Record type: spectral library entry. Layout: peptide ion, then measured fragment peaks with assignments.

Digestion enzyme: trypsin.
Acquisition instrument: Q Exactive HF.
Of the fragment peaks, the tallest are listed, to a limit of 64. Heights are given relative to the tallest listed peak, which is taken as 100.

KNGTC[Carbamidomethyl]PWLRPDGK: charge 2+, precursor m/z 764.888
<peaks>
[126.06]=5
[129.10]=64 [y1-H2O]
[138.06]=6
[143.08]=4
[147.11]=5 [y1]
[185.17]=4
[204.09]=8
[204.13]=16 [y2]
[213.16]=7
[226.12]=18 [b2-NH3]
[243.15]=8 [b2]
[272.12]=4
[284.20]=6
[398.20]=4 [y4-H2O]
[416.21]=21 [y4]
[523.25]=7
[543.24]=5 [b5-H2O]
[561.25]=8 [b5]
[564.79]=5 [y9^2]
[572.32]=19 [y5]
[643.82]=5 [y11^2]
[654.81]=6 [b11-NH3^2]
[655.32]=4
[663.33]=51 [b11^2]
[683.32]=4 [b12-NH3^2]
[685.40]=8 [y6]
[691.84]=5 [b12^2]
[692.33]=26 [y12-NH3^2]
[700.84]=75 [y12^2]
[747.37]=18
[747.86]=13
[755.88]=60 [parent-H2O^2]
[756.38]=100 [parent-NH3^2]
[840.43]=8
[968.53]=79 [y8]
[1045.49]=40
[1113.56]=14 [b9]
[1128.56]=26 [y9]
[1197.55]=5
[1229.61]=5 [y10]
[1286.63]=41 [y11]
[1308.64]=4 [b11-NH3]
[1400.67]=41 [y12]
[1411.64]=8
</peaks>
Confidence in the match: 99%